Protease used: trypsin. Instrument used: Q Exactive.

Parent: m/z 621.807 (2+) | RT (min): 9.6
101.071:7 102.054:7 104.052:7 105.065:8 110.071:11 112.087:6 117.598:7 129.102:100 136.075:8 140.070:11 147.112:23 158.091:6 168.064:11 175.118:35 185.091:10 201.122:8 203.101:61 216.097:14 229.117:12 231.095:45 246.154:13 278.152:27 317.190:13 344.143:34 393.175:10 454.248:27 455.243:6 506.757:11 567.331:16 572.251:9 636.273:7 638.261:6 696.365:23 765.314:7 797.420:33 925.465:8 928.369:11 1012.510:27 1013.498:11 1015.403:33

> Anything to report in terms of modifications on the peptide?
The answer is no.

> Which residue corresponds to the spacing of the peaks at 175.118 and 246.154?
The spacing comes out at 71.036. That corresponds to alanine (A), residue mass 71.037.

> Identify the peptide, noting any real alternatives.
TESQTELHAAR
Reliability: probable

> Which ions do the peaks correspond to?
- 203.101: a2
- 231.095: b2
- 175.118: y1
- 797.420: y7
- 454.248: y4
- 1012.510: y9
- 567.331: y5
- 216.097: SQ internal
- 246.154: y2
- 317.190: y3
- 110.071: Imm-H
- 506.757: y9(2+)
- 102.054: Imm-E
- 101.071: Imm-Q
- 158.091: y1-NH3
- 112.087: Imm-R-NH3

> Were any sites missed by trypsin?
Zero missed sites.

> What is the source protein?
Putative Pytoene desaturase (NITMOv2_1425, A0A0K2GB88), residues 250 to 260.

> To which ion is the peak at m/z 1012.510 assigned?
The ion y9 gives the peak at m/z 1012.510; it corresponds to the last 9 residues (SQTELHAAR), charge 1+.

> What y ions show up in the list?
y1, y2, y3, y4, y5, y7 and y9.